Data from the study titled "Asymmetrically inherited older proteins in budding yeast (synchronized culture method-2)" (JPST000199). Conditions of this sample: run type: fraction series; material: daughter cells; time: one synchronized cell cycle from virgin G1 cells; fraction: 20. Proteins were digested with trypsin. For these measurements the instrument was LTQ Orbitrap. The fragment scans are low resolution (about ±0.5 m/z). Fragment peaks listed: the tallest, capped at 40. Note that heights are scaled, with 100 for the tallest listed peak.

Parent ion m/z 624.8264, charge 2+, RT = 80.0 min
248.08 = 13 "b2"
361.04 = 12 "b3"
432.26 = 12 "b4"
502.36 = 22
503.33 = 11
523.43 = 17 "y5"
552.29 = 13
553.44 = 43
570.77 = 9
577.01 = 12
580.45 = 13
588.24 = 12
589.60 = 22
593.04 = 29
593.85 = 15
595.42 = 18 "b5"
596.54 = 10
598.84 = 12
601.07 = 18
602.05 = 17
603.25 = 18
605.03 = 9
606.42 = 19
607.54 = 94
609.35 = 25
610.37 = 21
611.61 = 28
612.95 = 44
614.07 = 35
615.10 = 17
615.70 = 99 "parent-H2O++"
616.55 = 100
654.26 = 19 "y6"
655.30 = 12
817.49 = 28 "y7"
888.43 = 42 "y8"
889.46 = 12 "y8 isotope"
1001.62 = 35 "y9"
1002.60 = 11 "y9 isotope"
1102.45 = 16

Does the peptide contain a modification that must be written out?
Yes. Mods: carbamidomethylation on C2 and a heavy SILAC label on K11.

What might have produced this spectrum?
SC[Carbamidomethyl]IAYMGTLVK[Label:13C(6)] [near certain]

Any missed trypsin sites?
No missed cleavages.

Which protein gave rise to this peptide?
Calcium-transporting ATPase 1 (PMR1, P13586), residues 235 to 245.